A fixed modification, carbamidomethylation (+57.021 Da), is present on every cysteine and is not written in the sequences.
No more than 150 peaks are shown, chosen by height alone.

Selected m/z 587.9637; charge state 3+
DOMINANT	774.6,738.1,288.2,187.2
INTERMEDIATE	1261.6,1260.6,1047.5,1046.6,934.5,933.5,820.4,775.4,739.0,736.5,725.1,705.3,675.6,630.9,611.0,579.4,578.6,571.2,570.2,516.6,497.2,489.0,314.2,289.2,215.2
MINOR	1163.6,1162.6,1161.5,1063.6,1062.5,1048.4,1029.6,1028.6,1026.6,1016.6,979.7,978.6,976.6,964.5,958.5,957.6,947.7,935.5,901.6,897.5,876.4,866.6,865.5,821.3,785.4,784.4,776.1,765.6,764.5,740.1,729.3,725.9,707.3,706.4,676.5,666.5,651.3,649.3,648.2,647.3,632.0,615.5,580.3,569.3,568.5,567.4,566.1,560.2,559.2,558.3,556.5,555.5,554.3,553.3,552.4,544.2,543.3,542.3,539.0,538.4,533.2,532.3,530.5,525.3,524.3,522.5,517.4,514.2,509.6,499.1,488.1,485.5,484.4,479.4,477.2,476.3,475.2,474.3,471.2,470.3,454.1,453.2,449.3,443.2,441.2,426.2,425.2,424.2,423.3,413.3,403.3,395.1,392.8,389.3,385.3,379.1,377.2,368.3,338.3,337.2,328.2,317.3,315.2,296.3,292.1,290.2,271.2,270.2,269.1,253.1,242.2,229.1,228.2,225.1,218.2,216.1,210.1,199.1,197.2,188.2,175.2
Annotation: 175.2: y1+ | 288.2: y2+ | 532.3: y4+ | 647.3: y5+ | 784.4: y6+ | 449.3: y7++ | 611.0: y10++ | 675.6: y11++ | 725.1: y12++ | 774.6: y13++ | 215.2: b2+ | 314.2: b3+ | 413.3: b4+ | 542.3: b5+ | 736.5: b7+ | 865.5: b8+ | 978.6: b9+ | 558.3: b10++ | 738.1: b13++ | 271.2: y2-NH3+ | 197.2: b2-H2O+ | 187.2: a2+ | 533.2: y4+ 13C | 648.2: y5+ 13C | 866.6: b8+ 13C | 979.7: b9+ 13C
Suggested sequence: TIVVEGHELHDEDIR, 0.99
Share of listed intensity explained: 50%
Bonds covered: 11 of 14
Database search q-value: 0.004
From protein: Isoleucine--tRNA ligase, cytoplasmic (IARS1, P41252)
Taxon: Homo sapiens
Observed mass: 1760.869 Da
Order not fixed by the main ion series: T1-I2, G6-H7, E12-D13

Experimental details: Material from Homo sapiens was analysed. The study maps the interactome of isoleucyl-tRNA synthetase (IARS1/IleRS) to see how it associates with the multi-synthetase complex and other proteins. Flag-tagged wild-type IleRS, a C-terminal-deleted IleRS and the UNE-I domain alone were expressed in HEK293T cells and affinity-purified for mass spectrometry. Sample details: strain: HEK293T; material: cells (anti-Flag affinity purification eluate); treatment: bait: Flag-tagged IARS1 construct; extract: anti-Flag immunoprecipitation, in-gel trypsin digest. The proteins were cleaved with trypsin. Mass spectrometer used: Orbitrap Fusion Lumos. Expect fragment mass errors of up to 0.5 m/z.